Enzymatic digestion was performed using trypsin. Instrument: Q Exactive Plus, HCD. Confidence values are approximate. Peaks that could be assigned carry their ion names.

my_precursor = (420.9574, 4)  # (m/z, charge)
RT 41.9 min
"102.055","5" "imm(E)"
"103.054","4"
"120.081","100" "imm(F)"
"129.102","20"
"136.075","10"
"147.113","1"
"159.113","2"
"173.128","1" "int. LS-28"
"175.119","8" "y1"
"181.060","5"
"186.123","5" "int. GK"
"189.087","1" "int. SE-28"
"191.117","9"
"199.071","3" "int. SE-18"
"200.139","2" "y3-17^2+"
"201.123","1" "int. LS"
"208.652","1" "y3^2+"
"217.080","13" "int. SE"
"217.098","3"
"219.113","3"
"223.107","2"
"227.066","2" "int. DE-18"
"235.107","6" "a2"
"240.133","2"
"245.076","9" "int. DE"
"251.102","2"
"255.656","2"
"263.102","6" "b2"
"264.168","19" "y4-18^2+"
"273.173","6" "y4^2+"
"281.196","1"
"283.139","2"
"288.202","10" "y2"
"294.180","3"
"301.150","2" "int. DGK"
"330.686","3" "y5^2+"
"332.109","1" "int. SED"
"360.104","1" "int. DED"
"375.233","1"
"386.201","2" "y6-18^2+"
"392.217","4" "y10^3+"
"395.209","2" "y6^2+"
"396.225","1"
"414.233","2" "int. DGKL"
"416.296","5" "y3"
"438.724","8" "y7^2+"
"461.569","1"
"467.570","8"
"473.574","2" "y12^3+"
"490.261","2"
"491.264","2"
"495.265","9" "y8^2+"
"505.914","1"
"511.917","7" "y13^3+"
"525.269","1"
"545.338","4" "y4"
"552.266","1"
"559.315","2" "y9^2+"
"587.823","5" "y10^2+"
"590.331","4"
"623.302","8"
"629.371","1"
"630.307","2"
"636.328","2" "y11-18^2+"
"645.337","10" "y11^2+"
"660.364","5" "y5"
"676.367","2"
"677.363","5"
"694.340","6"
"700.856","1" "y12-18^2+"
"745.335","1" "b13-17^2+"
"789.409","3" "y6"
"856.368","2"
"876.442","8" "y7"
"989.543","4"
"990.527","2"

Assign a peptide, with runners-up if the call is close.
FDEDGKLSEDEKIR
Confidence in the match: 99%

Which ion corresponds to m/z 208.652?
m/z 208.652 corresponds to y3^2+, i.e. the last 3 residues (KIR), charge 2+.